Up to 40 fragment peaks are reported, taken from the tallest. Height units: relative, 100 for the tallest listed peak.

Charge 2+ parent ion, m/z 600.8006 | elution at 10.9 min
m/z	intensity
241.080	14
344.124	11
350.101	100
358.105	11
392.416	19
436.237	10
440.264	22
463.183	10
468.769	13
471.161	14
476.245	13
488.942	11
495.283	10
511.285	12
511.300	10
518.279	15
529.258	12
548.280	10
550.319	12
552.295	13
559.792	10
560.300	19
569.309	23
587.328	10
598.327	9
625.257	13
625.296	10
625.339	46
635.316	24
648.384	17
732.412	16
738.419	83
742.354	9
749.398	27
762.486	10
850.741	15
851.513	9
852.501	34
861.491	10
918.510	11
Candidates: {"DSM[+15.9949]LLNAH[+57.0215]VK": "fair"}
Neutral mass: 1199.587 Da
Fragment matches:
  350.101 b3
  440.264 y3
  463.183 b4
  511.300 y4
  625.339 y5
  738.419 y6
  851.513 y7

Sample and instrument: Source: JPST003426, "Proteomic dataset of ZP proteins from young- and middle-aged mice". The sample originates from Mus musculus. Experimental condition: material: zona pellucida from MII oocytes. Protease used: trypsin.